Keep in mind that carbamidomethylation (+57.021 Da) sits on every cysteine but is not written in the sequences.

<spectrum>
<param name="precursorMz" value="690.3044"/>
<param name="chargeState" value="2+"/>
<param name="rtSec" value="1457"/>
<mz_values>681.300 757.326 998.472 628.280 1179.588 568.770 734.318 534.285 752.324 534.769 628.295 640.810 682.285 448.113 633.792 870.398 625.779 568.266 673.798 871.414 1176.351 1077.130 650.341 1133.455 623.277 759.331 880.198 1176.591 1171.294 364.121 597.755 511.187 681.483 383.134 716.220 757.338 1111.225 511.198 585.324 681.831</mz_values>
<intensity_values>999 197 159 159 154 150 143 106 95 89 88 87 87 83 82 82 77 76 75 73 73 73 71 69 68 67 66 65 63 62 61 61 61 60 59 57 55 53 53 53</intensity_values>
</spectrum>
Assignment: EDHQLEPIY(+79.97)R - very high, 99%
PTMs: phosphorylation on Y9
Theoretical neutral mass: 1378.5918 Da
Mass error: +1.7 ppm
Explained intensity: 49%
From protein: ZZ-type zinc finger-containing protein 3 (ZZZ3, Q8IYH5)
Observed mass: 1378.594 Da
Explained peaks: [(364.121, "b3-H2O"), (568.266, "y8^2+"), (623.277, "b5"), (625.779, "y9^2+"), (628.280, "y4"), (681.300, "parent-H2O^2+"), (734.318, "b6-H2O"), (752.324, "b6"), (757.326, "y5"), (870.398, "y6"), (998.472, "y7")]

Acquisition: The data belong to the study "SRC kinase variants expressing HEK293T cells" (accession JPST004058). Organism: Homo sapiens. The proteins were cleaved with trypsin.